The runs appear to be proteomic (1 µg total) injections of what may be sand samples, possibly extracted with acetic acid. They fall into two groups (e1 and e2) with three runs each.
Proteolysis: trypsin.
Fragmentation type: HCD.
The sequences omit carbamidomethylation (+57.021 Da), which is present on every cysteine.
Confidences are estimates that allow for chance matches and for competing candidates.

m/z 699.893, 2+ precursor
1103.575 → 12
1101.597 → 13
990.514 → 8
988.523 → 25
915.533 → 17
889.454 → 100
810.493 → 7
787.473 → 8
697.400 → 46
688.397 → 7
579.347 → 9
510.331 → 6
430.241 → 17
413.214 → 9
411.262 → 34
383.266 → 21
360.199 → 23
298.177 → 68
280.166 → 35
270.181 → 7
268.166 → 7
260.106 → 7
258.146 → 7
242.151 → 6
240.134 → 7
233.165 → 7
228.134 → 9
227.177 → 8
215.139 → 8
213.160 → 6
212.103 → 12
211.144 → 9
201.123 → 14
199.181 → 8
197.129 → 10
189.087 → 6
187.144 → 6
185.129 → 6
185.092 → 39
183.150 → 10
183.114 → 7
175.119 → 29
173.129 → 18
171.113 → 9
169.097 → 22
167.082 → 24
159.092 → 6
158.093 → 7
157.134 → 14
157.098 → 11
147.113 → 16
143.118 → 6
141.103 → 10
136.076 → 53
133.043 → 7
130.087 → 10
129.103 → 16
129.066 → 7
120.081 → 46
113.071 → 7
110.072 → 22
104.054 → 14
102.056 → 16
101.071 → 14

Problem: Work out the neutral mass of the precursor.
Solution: Result 1397.771 Da; calc: (m/z − 1.00728) × 2.

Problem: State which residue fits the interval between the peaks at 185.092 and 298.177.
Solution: The difference is 113.085, which corresponds to leucine or isoleucine (L/I), residue mass 113.084.

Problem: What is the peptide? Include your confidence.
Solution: PSIIVPIFGDQGR - confident

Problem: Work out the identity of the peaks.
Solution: {"y1": 175.119, "y3": 360.199, "y8": 889.454, "y9": 988.523, "y10": 1101.597, "b2": 185.092, "b3": 298.177, "b4": 411.262, "b5": 510.331, "y1-NH3": 158.093, "b2-H2O": 167.082, "b3-H2O": 280.166, "a2": 157.098, "a3": 270.181, "a4": 383.266, "internal SI-CO": 173.129, "internal SI-H2O": 183.114, "internal PI-CO": 183.150, "internal VP": 197.129, "internal II-CO": 199.181, "internal SI": 201.123, "internal PI": 211.144, "internal IV": 213.160, "internal II": 227.177, "Imm-Q": 101.071, "Imm-F": 120.081}

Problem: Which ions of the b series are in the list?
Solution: b2, b3, b4 and b5.

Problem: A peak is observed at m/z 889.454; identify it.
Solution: m/z 889.454 corresponds to y8, i.e. the last 8 residues (PIFGDQGR), charge 1+.

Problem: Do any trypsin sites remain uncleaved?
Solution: No site was missed.